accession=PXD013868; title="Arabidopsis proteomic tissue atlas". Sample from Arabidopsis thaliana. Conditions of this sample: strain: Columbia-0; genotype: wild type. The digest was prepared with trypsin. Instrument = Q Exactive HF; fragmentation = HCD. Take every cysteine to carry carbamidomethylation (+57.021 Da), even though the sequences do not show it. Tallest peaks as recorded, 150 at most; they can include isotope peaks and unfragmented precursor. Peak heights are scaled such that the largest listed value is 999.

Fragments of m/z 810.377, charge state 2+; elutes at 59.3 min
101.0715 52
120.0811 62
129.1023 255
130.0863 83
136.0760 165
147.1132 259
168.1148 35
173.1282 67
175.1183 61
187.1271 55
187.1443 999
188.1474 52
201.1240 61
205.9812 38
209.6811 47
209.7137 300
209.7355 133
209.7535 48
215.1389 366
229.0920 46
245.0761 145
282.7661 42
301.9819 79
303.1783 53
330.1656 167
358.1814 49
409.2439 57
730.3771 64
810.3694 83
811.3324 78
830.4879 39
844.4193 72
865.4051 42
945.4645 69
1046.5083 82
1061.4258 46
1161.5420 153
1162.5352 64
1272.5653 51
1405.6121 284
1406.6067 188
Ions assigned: a2 187.1443, b2 215.1389, y12 1405.6121, y1 147.1132, y1-H2O 129.1023, y12 13C 1406.6067, b3 330.1656, immonium Y 136.0760, y10 1161.5420, DE internal 245.0761, prec(2+) 810.3694, y1-NH3 130.0863, y9 1046.5083, y7 844.4193, y8 945.4645, y6 730.3771, y10 13C 1162.5352, y3 409.2439, a2 13C 188.1474, y11-H2O 1272.5653
Candidate sequences:
- TLDEDTTNYGTYVK	very high
Monoisotopic mass: 1618.7362 Da
Explained intensity: 72%
Backbone bonds with an ion: 9 of 13
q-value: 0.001
Observed mass: 1618.739 Da
Peptide ends: one end was not made by the enzyme
Order taken from the database: T1-L2, Y9-T11, Y12-V13